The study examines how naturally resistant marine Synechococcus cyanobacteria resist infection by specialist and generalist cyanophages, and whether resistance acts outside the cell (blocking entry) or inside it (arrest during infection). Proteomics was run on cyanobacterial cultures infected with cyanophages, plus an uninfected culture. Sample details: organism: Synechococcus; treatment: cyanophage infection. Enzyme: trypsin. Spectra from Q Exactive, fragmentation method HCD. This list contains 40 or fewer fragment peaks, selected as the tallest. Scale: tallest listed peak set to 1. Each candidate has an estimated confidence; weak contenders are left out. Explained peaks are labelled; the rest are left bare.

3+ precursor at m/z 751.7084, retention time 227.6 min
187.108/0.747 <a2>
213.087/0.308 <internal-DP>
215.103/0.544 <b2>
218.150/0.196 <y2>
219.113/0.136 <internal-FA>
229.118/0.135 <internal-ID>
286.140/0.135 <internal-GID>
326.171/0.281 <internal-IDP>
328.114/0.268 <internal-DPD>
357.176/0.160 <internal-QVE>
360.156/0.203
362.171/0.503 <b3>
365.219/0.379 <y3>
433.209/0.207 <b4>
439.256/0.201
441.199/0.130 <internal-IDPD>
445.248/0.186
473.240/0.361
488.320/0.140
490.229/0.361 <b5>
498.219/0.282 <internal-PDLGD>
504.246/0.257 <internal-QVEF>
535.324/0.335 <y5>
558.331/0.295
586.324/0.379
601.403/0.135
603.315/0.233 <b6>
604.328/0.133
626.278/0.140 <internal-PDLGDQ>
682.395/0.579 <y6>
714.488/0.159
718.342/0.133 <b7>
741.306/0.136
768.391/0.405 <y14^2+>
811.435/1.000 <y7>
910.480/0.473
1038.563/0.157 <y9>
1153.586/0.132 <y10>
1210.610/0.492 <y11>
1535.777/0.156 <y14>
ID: DVFAGIDPDLGDQVEFGLFAK
How sure: very high, 99%
PTMs: none
Calculated mass: 2252.1001 Da
Mass error: +1.4 ppm
Order not fixed by the main ion series: D1-V2, P8-L10, Q13-V14, G17-L18, A20-K21